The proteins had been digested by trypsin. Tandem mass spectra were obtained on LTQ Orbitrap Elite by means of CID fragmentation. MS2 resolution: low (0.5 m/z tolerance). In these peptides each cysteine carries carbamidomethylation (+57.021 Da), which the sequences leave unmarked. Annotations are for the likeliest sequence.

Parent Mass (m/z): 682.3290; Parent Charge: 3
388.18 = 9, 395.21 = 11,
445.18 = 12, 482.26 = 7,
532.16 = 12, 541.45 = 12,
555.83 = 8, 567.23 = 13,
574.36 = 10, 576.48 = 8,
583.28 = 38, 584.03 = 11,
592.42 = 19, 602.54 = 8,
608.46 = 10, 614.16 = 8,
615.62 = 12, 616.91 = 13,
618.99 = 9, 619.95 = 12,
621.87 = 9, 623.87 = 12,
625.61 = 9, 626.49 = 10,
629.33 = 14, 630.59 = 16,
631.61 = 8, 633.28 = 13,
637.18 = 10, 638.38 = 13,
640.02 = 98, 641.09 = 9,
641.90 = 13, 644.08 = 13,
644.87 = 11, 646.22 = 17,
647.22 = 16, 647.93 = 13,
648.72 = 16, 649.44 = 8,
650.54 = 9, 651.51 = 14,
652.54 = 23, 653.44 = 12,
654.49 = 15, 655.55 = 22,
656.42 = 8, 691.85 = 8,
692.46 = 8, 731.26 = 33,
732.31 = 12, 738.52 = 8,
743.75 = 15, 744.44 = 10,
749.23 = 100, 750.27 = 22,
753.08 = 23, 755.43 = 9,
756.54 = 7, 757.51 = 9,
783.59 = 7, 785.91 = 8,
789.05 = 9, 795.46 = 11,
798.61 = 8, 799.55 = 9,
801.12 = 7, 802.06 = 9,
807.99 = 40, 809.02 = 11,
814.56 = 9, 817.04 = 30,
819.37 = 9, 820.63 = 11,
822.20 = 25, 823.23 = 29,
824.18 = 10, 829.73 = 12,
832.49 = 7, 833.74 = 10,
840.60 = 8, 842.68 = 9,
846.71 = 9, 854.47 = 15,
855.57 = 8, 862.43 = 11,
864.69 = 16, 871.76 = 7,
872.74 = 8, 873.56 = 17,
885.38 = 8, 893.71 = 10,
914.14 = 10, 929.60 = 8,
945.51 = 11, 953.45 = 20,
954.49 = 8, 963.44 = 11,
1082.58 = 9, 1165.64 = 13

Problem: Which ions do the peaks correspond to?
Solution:
749.23,y_7+
640.02,b_12-H2O++
807.99,y_15-H2O++
583.28,b_11-H2O++
731.26,y_7-H2O+
817.04,y_15++
753.08,y_14++
750.27,y_7+ isotope
953.45,b_9+
592.42,b_11++
873.56,y_16++
854.47,b_8+
532.16,y_5+
732.31,y_7-H2O+ isotope
445.18,y_4+
862.43,y_8+
963.44,y_9+
1082.58,b_10+
388.18,y_3+
757.51,b_14++
855.57,b_8+ isotope
692.46,y_6+
954.49,b_9+ isotope
801.12,b_15++
482.26,y_9++

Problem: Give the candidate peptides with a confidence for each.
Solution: EGIIQEALVETIGCSGMTH
Match confidence: 99%

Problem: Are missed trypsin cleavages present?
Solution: No missed sites.

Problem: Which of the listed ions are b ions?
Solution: b8, b9, b10, b11, b14 and b15.

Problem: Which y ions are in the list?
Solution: y3, y4, y5, y6, y7, y8, y9, y14, y15 and y16.

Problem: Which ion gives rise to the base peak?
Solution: m/z 749.23: y_7+, the last 7 residues (GCSGMTH), charge 1+.